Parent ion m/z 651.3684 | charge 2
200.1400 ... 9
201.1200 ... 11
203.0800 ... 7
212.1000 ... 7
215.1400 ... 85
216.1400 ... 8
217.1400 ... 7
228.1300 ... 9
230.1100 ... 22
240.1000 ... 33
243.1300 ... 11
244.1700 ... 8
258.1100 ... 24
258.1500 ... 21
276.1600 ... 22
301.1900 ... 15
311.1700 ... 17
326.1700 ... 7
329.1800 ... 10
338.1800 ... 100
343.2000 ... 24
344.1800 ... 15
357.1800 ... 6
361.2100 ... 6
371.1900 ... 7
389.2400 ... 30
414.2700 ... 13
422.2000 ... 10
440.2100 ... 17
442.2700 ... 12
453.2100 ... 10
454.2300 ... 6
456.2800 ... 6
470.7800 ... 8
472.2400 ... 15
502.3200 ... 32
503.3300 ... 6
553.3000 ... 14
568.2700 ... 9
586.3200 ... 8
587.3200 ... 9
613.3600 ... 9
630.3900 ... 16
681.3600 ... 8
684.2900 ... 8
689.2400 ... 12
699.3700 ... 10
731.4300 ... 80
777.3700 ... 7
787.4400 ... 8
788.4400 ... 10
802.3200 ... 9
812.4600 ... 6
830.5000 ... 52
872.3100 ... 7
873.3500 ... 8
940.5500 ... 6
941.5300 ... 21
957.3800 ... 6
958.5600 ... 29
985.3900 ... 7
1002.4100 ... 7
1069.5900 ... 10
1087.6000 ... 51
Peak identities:
b2: 215.1400
EQ-H2O internal: 240.1000
EQ internal: 258.1100
y2: 276.1600
QVT-H2O internal: 311.1700
b3-H2O: 326.1700
QVT internal: 329.1800
TQL internal: 343.2000
b3: 344.1800
EQV internal: 357.1800
LEQ internal: 371.1900
y3: 389.2400
VTQL internal: 442.2700
b4-H2O: 454.2300
TQLL internal: 456.2800
y8-H2O^2: 470.7800
b4: 472.2400
y4: 502.3200
b5-H2O: 553.3000
y5-NH3: 613.3600
y5: 630.3900
y6: 731.4300
y7: 830.5000
y8-H2O: 940.5500
y8-NH3: 941.5300
y8: 958.5600
y9-H2O: 1069.5900
y9: 1087.6000
Putative peptide: TLEQVTQLLEK, 99%
Mods: none | Chemical formula: C57H100N14O20 | Calculated mass: 1300.7238 Da | Error: -1.2 ppm | Matched intensity: 60% | Cleavages seen: 8 of 10 | Precursor neutral mass: 1300.722 Da | Order not fixed by the main ion series: T1-L2, E10-K11

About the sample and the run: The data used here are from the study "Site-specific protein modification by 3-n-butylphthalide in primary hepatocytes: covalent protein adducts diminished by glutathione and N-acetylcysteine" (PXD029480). Organism(s): Rattus norvegicus. Digestion protease: trypsin. Measurements were performed with Q Exactive HF-X as the instrument.